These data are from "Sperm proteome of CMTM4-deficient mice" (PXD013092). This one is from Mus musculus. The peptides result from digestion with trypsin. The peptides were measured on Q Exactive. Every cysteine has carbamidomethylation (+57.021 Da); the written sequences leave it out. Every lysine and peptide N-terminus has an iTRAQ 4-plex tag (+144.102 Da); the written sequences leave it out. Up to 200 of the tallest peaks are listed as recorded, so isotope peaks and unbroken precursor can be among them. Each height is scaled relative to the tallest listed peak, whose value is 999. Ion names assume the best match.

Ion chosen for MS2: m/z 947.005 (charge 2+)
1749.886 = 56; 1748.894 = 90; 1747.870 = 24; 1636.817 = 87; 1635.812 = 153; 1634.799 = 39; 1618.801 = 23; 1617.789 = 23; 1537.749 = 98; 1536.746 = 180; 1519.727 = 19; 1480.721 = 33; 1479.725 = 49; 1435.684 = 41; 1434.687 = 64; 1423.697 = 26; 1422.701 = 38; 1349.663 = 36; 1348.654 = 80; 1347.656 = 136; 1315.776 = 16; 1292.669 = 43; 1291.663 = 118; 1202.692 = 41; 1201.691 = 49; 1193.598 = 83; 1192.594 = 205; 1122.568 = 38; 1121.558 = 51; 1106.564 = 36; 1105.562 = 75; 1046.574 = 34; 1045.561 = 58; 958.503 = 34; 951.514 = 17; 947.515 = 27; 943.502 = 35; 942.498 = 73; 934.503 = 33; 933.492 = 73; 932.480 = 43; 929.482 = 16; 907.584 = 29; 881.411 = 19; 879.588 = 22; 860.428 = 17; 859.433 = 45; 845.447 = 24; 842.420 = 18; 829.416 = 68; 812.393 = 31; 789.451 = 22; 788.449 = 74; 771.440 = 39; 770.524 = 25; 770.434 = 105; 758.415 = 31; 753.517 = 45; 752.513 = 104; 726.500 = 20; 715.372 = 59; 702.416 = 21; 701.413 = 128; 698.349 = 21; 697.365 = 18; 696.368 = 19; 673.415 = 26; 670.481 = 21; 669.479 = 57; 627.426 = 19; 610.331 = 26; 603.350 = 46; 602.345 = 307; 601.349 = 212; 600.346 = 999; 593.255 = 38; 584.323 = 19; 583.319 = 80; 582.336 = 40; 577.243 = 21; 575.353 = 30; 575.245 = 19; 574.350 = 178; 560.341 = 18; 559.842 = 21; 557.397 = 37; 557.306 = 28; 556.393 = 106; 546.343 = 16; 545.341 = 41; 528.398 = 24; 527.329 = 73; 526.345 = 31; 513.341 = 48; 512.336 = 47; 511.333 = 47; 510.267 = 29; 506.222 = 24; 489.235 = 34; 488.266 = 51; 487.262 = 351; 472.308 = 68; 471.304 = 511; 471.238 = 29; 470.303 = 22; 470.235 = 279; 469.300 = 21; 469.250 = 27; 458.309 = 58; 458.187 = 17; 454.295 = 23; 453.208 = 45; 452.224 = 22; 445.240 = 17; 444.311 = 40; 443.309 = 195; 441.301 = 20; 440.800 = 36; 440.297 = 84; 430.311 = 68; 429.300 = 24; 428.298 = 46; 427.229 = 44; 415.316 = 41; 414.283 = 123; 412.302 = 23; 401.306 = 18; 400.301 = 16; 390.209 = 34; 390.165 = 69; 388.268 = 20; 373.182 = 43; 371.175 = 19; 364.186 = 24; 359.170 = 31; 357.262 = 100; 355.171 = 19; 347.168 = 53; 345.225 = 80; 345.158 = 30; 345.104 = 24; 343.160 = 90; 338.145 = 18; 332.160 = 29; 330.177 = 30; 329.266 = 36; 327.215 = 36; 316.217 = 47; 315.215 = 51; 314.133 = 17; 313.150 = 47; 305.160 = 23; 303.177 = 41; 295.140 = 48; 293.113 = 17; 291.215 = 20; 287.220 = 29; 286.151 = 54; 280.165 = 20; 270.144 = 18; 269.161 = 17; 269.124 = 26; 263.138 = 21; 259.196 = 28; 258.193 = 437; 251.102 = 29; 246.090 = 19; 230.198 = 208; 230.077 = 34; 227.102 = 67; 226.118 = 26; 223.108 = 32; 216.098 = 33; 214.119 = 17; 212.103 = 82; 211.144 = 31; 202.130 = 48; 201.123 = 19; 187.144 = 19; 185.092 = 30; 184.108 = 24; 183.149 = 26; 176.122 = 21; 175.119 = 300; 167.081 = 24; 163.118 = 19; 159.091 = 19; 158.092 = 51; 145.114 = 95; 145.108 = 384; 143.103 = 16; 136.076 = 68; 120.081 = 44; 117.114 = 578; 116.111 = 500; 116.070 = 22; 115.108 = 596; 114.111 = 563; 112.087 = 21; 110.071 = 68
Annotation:
175.12,y1 +R
303.18,y2 +Q
390.21,y3 +S
487.26,y4 +P
600.35,y5 +L
715.37,y6 +D
829.42,y7 +N
942.50,y8 +L
1105.56,y9 +Y
1192.59,y10 +S
1291.66,y11 +V
1422.70,y12 +M
1479.73,y13 +G
1536.75,y14 +G
1635.81,y15 +V
258.19,b1 +L
357.26,b2 +V
414.28,b3 +G
471.30,b4 +G
602.35,b5 +M
701.41,b6 +V
788.45,b7 +S
951.51,b8 +Y
158.09,y1-NH3
286.15,y2-NH3
373.18,y3-NH3
469.25,y4-H2O
470.24,y4-NH3
582.34,y5-H2O
583.32,y5-NH3
698.35,y6-NH3
812.39,y7-NH3
1519.73,y14-NH3
770.43,b7-H2O
933.49,b8-H2O
230.20,a1
329.27,a2
443.31,a4
574.35,a5
673.42,a6
167.08,PS-H2O internal
183.15,LP-CO internal
185.09,PS internal
211.14,LP internal
214.12,VGG internal
216.10,SQ internal
223.11,SY-CO internal
230.08,ND internal
246.09,GGM internal
251.10,SY internal
295.14,PSQ-H2O internal
313.15,PSQ internal
343.16,LND internal
345.16,VGGM internal
364.19,SYL internal
506.22,YLND internal
112.09,imm(R-NH3)
136.08,imm(Y)
145.11,tag ion
114.11,reporter
115.11,reporter
116.11,reporter
117.11,reporter
176.12,y1 13C
259.20,b1 13C
444.31,a4 13C
471.24,y4-NH3 13C
472.31,b4 13C
488.27,y4 13C
575.35,a5 13C
584.32,y5-NH3 13C
601.35,y5 13C
603.35,b5 13C
702.42,b6 13C
771.44,b7-H2O 13C
789.45,b7 13C
934.50,b8-H2O 13C
943.50,y8 13C
1106.56,y9 13C
1193.60,y10 13C
1292.67,y11 13C
1423.70,y12 13C
1480.72,y13 13C
1537.75,y14 13C
1636.82,y15 13C
What it could be:
  LVGGMVSYLNDLPSQR - 0.99
Molecular formula: C80[13C]3H137N22[15N]O25S | Bonds covered: 15 of 15 | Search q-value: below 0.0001 | Neutral mass: 1891.995 Da | Order not fixed by the main ion series: none